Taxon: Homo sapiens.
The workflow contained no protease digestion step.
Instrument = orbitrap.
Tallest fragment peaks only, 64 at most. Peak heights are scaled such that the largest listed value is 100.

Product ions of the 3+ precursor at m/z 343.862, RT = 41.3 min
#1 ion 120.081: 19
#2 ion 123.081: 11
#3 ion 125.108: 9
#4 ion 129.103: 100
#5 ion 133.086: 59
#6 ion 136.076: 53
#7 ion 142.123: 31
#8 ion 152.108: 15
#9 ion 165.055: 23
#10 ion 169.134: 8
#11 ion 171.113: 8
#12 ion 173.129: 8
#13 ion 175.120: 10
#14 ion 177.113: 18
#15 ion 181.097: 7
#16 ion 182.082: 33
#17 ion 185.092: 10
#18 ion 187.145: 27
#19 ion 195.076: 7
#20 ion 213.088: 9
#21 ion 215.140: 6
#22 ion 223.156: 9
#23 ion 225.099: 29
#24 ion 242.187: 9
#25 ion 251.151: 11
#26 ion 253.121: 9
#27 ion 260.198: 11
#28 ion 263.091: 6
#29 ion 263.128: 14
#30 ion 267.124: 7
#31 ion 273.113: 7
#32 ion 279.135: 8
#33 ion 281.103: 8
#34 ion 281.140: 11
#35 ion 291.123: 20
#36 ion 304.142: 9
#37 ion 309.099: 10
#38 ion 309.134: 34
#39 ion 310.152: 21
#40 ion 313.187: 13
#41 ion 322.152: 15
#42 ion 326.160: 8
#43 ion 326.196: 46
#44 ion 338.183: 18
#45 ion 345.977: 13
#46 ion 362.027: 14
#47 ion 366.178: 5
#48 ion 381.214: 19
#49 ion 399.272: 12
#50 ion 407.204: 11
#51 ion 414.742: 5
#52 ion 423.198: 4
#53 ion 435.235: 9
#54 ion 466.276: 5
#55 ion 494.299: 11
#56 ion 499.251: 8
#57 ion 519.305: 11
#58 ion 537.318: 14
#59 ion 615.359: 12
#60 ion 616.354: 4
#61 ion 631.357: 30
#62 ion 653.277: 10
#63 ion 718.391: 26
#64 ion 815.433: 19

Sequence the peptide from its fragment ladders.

Precursor neutral mass is 1028.564 Da (m/z 343.862, charge state 3+).

y ladder as read from the C-terminus, with water plus a proton (19.018) as the base:
y1 182.082: +163.064 = Y
y2 253.121: +71.039 = A
y3 381.214: +128.093 = K
y4 494.299: +113.085 = L/I
y5 631.357: +137.058 = H
y6 718.391: +87.034 = S
Going from the last y ion to the whole peptide (MH+): 311.18 = an unread stretch

What the steps support is {311.18}SHLKAY; they leave the rest open. Leu and Ile weigh the same, so both are written L.

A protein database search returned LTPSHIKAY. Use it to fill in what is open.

311.18: LTP, 311.185 by calculation
The whole peptide comes to 1028.565 Da, against 1028.564 measured.

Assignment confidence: 99%
Matched peaks: 182.082 [y1], 253.121 [y2], 381.214 [y3], 494.299 [y4], 631.357 [y5], 718.391 [y6], 215.140 [b2], 187.145 [a2], 304.142 [PSH-H2O internal], 322.152 [PSH internal], 338.183 [SHI internal], 423.198 [TPSH internal], 435.235 [PSHI internal], 466.276 [SHIK internal], 136.076 [imm. Y]